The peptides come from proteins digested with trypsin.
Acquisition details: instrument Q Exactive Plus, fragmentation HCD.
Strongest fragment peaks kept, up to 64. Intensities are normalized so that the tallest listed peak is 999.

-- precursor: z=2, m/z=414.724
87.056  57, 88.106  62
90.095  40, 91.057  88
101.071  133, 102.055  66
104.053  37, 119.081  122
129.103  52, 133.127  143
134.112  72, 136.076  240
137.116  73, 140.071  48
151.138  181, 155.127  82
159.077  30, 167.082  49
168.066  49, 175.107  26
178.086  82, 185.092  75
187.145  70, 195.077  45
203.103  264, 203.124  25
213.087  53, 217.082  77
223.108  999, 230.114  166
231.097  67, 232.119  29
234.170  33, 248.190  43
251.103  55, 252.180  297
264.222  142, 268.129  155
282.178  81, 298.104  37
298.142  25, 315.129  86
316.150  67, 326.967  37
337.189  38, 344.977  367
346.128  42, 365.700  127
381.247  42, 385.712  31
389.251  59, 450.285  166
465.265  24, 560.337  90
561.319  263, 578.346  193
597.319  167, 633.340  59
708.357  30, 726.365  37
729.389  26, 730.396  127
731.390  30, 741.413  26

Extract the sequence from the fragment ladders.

Taking the precursor at m/z 414.724 with its charge of 2+, we get a neutral mass of 827.433 Da.

y ions read from the C-terminal end; the starting point is water plus a proton (19.018):
y1 151.138: +132.120 = K(+4.03)
y2 264.222: +113.084 = L/I
y 450.285: +186.063 = a gap that could be W, or A + D, or E + G
y 578.346: +128.061 = Q
y 741.413: +163.067 = Y
How far from the last y ion to MH+? 87.03 = S

The steps fix SYQ{186.063}LK(+4.03), where a mass stands for residues that they leave open. Read L as L or I.

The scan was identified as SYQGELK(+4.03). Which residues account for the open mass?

The gap of 186.063 is GE, calculated 186.064.
Total: 827.433 Da calculated, 827.433 Da from the precursor.

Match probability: 0.99
Matched peaks:
223.108	a2
561.319	y5-NH3
136.076	imm. Y
578.346	y5
151.138	y1
450.285	y4
133.127	y1-H2O
264.222	y2
101.071	imm. Q
560.337	y5-H2O
315.129	int(QGE)
134.112	y1-NH3
102.055	imm. E
251.103	b2
741.413	y6